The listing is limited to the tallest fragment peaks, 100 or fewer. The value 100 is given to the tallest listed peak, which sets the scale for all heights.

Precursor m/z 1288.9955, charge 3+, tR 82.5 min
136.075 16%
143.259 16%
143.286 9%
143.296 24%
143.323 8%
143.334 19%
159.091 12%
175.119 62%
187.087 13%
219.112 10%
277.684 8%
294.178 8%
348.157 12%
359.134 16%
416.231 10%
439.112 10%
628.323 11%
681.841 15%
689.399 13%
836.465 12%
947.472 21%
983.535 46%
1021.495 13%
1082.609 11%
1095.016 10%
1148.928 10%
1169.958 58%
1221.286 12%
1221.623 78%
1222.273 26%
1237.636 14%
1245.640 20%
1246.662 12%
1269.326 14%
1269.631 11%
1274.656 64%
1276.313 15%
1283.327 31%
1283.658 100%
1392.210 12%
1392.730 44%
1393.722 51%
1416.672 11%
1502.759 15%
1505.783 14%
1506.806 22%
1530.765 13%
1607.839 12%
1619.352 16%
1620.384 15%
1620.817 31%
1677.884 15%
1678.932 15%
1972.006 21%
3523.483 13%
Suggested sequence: (carb)-WELRSASFWRAIFAEFFATLFYVFFGLGSSLR
Chance of being right: 0.30
Could also be: -
Fragment annotation:
136.08,Imm-Y
159.09,Imm-W
175.12,y1
348.16,int. FAE
359.13,b2
628.32,b4
681.84,b10++
689.40,y7
836.47,y8
947.47,b15++
983.54,y9
1082.61,y10
1245.64,y11
1283.33,parent-NH3+++
1283.66,parent-NH3+++ M+1
1392.21,b22++
1392.73,y12
1393.72,y12 M+1
1416.67,b11-NH3
1619.35,y28++
1677.88,y15
1972.01,y17

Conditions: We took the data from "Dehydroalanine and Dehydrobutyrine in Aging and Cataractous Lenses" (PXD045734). The sample material stems from Homo sapiens. Proteolysis was carried out with trypsin. Instrument used: Q Exactive. Fragmentation used: HCD.